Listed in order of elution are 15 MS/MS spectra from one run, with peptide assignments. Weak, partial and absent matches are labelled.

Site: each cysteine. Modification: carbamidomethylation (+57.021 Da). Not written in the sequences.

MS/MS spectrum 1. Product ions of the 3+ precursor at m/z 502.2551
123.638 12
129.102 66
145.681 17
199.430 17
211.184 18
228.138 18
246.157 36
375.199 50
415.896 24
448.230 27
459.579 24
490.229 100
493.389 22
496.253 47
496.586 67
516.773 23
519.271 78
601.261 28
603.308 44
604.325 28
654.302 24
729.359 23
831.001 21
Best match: EREGEKEKASWR
Assignment confidence: 90%
Calculated monoisotopic mass: 1503.7430 Da; Intensity explained: 33%; Protein: Eukaryotic translation initiation factor 3 subunit A (EIF3A, Q14152); Stretches of unproven order: E1-E5, E7-K8, S10-R12
Peaks accounted for: y3 (448.230) | parent-H2O+++ (496.253) | parent-NH3+++ (496.586) | y4 (519.271) | b5 (601.261) | b6 (729.359)

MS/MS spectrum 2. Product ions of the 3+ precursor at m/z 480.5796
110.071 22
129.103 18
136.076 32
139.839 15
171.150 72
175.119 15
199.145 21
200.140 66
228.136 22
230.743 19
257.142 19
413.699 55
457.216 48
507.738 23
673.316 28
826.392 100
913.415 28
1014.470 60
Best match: VVNITSPGHDASSR
Assignment confidence: 90%
Calculated monoisotopic mass: 1438.7165 Da; Intensity explained: 80%; Protein: ETS-related transcription factor Elf-2 (ELF2, Q15723); Stretches of unproven order: N3-I4, P7-S13
Peaks accounted for: immonium H (110.071) | a2 (171.150) | y1 (175.119) | b2 (199.145) | internal-NI-CO (200.140) | internal-NI (228.136) | y8++ (413.699) | y9++ (457.216) | y10++ (507.738) | y8 (826.392) | y9 (913.415) | y10 (1014.470)

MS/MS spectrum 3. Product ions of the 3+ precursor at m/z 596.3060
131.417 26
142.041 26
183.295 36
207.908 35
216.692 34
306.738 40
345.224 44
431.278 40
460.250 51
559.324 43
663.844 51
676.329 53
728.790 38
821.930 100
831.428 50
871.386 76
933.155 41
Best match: GSSTERPQLGSQVDLGR
Assignment confidence: 90%
Calculated monoisotopic mass: 1785.8969 Da; Intensity explained: 37%; Protein: BCL-6 corepressor-like protein 1 (BCORL1, Q5H9F3); Stretches of unproven order: G1-S2, S3-L9, G10-Q12, L15-R17
Peaks accounted for: y3 (345.224) | y4 (460.250) | y5 (559.324) | y15++ (821.930) | y8 (831.428)

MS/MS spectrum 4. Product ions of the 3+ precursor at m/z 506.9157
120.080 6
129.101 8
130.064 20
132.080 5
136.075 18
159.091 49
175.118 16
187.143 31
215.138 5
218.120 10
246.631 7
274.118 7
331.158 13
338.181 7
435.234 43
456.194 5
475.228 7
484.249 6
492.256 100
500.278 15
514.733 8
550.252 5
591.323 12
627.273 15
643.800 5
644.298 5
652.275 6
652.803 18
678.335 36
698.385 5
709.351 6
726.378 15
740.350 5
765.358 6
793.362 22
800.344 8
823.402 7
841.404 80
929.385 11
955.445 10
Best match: TIREPEDWGPYR
Assignment confidence: 99%
Calculated monoisotopic mass: 1517.7263 Da; Intensity explained: 78%; Protein: Spermatogenesis-associated protein 33 (SPATA33, Q96N06); Stretches of unproven order: R3-E4, P5-E6
Peaks accounted for: immonium Y (136.075) | immonium W (159.091) | y1 (175.118) | a2 (187.143) | b2 (215.138) | y3++ (218.120) | y4++ (246.631) | y5-NH3++ (331.158) | y2 (338.181) | y3 (435.234) | y4-NH3 (475.228) | y4 (492.256) | b4 (500.278) | y10-H2O++ (643.800) | y10-NH3++ (644.298) | y10++ (652.803) | y5 (678.335) | a6 (698.385) | y11++ (709.351) | b6 (726.378) | y6 (793.362) | b7-H2O (823.402) | b7 (841.404)

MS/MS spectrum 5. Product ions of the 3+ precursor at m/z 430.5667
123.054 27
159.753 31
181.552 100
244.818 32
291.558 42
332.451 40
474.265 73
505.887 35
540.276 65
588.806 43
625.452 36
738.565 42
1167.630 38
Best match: LPDQFSKLADR
Assignment confidence: 90%
Calculated monoisotopic mass: 1288.6776 Da; Intensity explained: 30%; Protein: Rap guanine nucleotide exchange factor 6 (RAPGEF6, Q8TEU7); Stretches of unproven order: D3-K7, L8-R11
Peaks accounted for: y4 (474.265) | y9++ (540.276) | y10++ (588.806)

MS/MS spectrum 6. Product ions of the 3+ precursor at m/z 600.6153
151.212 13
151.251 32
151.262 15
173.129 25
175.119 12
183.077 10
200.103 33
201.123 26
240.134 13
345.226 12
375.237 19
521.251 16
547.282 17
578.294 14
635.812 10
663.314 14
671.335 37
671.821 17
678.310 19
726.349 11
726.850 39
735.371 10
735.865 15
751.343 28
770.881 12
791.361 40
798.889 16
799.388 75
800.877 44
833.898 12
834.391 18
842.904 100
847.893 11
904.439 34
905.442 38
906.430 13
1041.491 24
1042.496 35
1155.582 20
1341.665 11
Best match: AQVFSCPACRYDLGR
Assignment confidence: 90%
Calculated monoisotopic mass: 1798.8243 Da; Intensity explained: 15%; Protein: E3 ubiquitin-protein ligase UHRF1 (UHRF1, Q96T88); Stretches of unproven order: A1-Q2, F4-D12, L13-G14
Peaks accounted for: y1 (175.119) | b2-NH3 (183.077) | b2 (200.103) | y3 (345.226) | y12++ (751.343) | y13++ (800.877)
Apparently also in the isolation window: LSGAQADLHIEDGDSIR, charge 3, m/z 599.63; its peaks: b2 (201.123) | y3 (375.237) | y5 (547.282) | y7 (791.361) | y8 (904.439)

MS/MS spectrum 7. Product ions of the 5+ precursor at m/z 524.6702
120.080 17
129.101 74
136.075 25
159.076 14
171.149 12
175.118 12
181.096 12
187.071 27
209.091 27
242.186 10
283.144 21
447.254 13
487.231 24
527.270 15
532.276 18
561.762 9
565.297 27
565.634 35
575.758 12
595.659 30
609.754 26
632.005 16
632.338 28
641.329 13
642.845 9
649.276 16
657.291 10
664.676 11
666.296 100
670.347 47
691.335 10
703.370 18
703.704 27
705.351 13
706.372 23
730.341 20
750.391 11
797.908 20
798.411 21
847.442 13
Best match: EPGEVVDSLVGKQVEYAKEDGSKR
Assignment confidence: 90%
Calculated monoisotopic mass: 2618.3188 Da; Intensity explained: 43%; Protein: Spindlin-1 (SPIN1, Q9Y657); Stretches of unproven order: E1-P2, G3-V5, S8-L9, G11-K12, V14-E15, Y16-K18, E19-K23
Peaks accounted for: immonium Y (136.075) | y1 (175.118) | b2-H2O (209.091) | y9++ (527.270) | y14+++ (532.276) | y15+++ (565.297) | y15+++ isotope (565.634) | y17+++ (632.005) | y17+++ isotope (632.338) | y11++ (641.329) | y18+++ (670.347) | y6 (691.335) | y19+++ (703.370) | y19+++ isotope (703.704) | y12++ (705.351) | y14++ (797.908) | y22+++ (798.411) | y15++ (847.442)

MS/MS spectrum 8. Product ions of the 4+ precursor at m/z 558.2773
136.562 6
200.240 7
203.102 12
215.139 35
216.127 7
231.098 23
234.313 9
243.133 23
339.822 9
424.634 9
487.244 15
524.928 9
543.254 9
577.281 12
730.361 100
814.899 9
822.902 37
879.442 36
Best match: LETELGQPAERWKDTWDR
Assignment confidence: 90%
Calculated monoisotopic mass: 2229.0814 Da; Intensity explained: 80%; Protein: Myotubularin-related protein 5 (SBF1, O95248); Stretches of unproven order: L1-E2, T3-E4, G6-Q7, P8-D14, T15-R18
Peaks accounted for: internal-ET-CO (203.102) | a2 (215.139) | internal-ET (231.098) | b2 (243.133) | y11+++ (487.244) | y4 (577.281) | y11++ (730.361) | y13++ (822.902) | y14++ (879.442)

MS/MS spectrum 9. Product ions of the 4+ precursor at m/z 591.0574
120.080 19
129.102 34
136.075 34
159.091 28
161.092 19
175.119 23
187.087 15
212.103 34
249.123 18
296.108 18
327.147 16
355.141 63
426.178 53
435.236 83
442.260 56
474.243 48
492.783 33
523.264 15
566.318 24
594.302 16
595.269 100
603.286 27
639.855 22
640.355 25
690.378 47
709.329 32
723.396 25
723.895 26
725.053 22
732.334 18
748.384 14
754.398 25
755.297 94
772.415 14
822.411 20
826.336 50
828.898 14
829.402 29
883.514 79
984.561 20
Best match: TSNIKLDKIMKELDEEGNQR
Assignment confidence: 90%
Calculated monoisotopic mass: 2360.2006 Da; Intensity explained: 16%; Protein: Rho-associated protein kinase 1 (ROCK1, Q13464); Stretches of unproven order: T1-S2, N3-D7, K8-D14, G17-Q19
Peaks accounted for: a2 (161.092) | y1 (175.119) | y4 (474.243) | y5 (603.286) | b6-NH3 (640.355) | y18+++ (725.053) | y6 (732.334) | b7-H2O (754.398) | b7 (772.415)

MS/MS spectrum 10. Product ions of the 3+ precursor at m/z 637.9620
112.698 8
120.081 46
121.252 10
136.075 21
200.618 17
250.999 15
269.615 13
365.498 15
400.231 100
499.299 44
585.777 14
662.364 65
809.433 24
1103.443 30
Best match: SCQKSYSFDFYVPQR
Assignment confidence: 90%
Calculated monoisotopic mass: 1910.8621 Da; Intensity explained: 82%; Protein: Out at first protein homolog (OAF, Q86UD1); Stretches of unproven order: S1-D9, P13-R15
Peaks accounted for: immonium F (120.081) | immonium Y (136.075) | y3++ (200.618) | y3 (400.231) | y4 (499.299) | y5 (662.364) | y6 (809.433) | b9 (1103.443)

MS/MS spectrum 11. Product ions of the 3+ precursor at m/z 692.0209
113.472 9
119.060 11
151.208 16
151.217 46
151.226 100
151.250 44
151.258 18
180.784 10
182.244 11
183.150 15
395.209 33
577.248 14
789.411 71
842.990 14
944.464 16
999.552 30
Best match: KSVDAIGGESMPIPTIDTSR
Assignment confidence: 60%
Peaks accounted for: y7++ (395.209) | y7 (789.411) | b10 (944.464) | y9 (999.552)

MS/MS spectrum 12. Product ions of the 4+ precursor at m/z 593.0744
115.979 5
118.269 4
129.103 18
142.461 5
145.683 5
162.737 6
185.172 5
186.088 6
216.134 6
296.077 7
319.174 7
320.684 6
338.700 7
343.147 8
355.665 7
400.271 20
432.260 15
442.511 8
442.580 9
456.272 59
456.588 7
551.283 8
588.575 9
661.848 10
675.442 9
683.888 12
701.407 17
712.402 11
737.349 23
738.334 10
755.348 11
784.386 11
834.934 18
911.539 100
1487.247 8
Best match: KILQAFPDMHNSNISKILGSR
Assignment confidence: 60%
Peaks accounted for: y3 (319.174) | y4 (432.260) | y12+++ (442.580) | parent-H2O++++ (588.575) | y15++ (834.934)

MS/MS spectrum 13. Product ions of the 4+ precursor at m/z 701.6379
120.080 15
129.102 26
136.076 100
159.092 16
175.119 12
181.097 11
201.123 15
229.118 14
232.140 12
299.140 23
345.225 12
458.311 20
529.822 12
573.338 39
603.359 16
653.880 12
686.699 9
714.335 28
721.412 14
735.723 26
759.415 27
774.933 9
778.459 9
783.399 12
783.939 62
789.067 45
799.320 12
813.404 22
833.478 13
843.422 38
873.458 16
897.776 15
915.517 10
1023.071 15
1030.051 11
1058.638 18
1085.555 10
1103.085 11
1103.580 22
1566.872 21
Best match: VKLEGSKCKGQLLIFGATNWDLIGR
Assignment confidence: 90%
Calculated monoisotopic mass: 2802.5215 Da; Intensity explained: 25%; Protein: Protein RCC2 (RCC2, Q9P258); Stretches of unproven order: V1-L13, I14-A17
Peaks accounted for: immonium F (120.080) | immonium W (159.092) | y1 (175.119) | y2 (232.140) | y3 (345.225) | y4 (458.311) | y5 (573.338) | b13++ (721.412) | y6 (759.415) | y7 (873.458) | b17++ (915.517) | b19++ (1023.071)

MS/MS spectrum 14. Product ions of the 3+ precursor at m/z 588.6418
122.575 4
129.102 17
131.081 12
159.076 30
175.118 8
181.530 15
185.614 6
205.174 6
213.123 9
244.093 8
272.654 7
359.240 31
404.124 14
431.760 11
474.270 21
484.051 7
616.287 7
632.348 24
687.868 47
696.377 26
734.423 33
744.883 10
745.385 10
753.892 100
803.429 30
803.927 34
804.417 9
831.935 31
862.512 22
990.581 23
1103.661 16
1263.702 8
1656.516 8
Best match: TGVDQCIQKFLDIAR
Assignment confidence: 99%
Calculated monoisotopic mass: 1762.9036 Da; Intensity explained: 85%; Protein: Mediator of RNA polymerase II transcription subunit 28 (MED28, Q9H204); Stretches of unproven order: F10-L11, I13-A14
Peaks accounted for: a2 (131.081) | b2 (159.076) | y1 (175.118) | internal-DQ (244.093) | y3 (359.240) | internal-DQC (404.124) | y7++ (431.760) | y4 (474.270) | y10++ (632.348) | y11-NH3++ (687.868) | y11++ (696.377) | y6 (734.423) | y12-H2O++ (744.883) | y12-NH3++ (745.385) | y12++ (753.892) | y13++ (803.429) | y13++ isotope (803.927) | y14++ (831.935) | y7 (862.512) | y8 (990.581) | y9 (1103.661) | y10 (1263.702)

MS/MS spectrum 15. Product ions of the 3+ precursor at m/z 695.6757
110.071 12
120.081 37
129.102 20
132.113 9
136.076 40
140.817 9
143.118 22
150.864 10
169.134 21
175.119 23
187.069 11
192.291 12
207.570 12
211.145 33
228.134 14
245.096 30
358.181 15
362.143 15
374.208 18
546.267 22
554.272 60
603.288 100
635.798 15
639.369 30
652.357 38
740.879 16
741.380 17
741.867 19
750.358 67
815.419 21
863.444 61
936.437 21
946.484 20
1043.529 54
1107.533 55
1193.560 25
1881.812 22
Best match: GLGEFTPLYPM(ox)LFGGGQER
Assignment confidence: 99%
Calculated monoisotopic mass: 2084.0037 Da; Intensity explained: 72%; Protein: Selenocysteine lyase (SCLY, Q96I15); Stretches of unproven order: G1-G3, E4-T6, P7-L8, P10-M11, G15-E18
Peaks accounted for: immonium F (120.081) | immonium Y (136.076) | a2 (143.118) | y1 (175.119) | internal-PL (211.145) | b3 (228.134) | internal-PM(ox) (245.096) | internal-PM(ox)L (358.181) | internal-PLY (374.208) | y5 (546.267) | y10++ (554.272) | y6 (603.288) | y11++ (635.798) | y13++ (740.879) | y13++ isotope (741.380) | y7 (750.358) | b8 (815.419) | y8 (863.444) | y9-CH4SO (946.484) | y10-CH4SO (1043.529) | y10 (1107.533)

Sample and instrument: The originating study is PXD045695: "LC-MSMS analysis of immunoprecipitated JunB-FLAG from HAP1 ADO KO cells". The origin of the sample is Homo sapiens. Experimental condition: strain: HAP1; material: cells; genotype: ADO knockout, transfected with JUNB-FLAG plasmid; health: chronic myelogenous leukemia derived cell line; treatment: non-targeting control siRNA; dose: 25 nM siRNA; medium: IMDM; extract: JUNB-FLAG immunoprecipitation (Flag-Trap), Arg-C digest. Mass spectrometer Orbitrap Eclipse, fragmentation HCD.